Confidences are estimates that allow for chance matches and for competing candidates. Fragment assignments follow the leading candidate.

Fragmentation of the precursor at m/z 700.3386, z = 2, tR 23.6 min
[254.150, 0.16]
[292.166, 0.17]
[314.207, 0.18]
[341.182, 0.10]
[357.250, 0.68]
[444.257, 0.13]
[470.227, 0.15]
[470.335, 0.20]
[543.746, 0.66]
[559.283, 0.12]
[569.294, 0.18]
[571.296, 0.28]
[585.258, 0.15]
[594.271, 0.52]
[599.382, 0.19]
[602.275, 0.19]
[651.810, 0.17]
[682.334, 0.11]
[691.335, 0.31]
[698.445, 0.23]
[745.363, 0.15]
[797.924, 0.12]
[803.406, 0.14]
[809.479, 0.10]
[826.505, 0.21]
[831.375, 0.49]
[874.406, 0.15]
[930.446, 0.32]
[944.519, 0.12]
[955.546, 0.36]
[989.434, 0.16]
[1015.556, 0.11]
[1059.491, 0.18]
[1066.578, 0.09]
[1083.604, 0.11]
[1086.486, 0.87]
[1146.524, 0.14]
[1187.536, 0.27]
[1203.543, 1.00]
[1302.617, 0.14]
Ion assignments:
571.296  y5
831.375  y7 +ME
930.446  y8 +V
1059.491  y9 +E
1146.524  y10 +S
1203.543  y11 +G
602.275  y11^2
1302.617  y12 +V
651.810  y12^2
254.150  b3 +PVG
341.182  b4 +S
470.227  b5 +E
569.294  b6 +V
691.335  parent-H2O^2
Peptide matches:
1. PVGSEVMEGTTHR (prob. 0.99)
Modified residues: none
Mass error: +4.6 ppm
Share of listed intensity explained: 38%
Bonds covered: 7 of 12
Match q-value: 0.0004
Protein match: Serine aminopeptidase S33 domain-containing protein (MXAN_3284, Q1D790)
Observed mass: 1398.663 Da
Termini: one end was not made by the enzyme
Order not shown by the fragments: M7-E8, G9-R13

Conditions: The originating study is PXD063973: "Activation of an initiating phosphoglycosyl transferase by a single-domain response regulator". The sample was sourced from Myxococcus xanthus DK 1622. Proteins were proteolysed with trypsin. How were the spectra acquired? On Orbitrap Exploris 480, using HCD.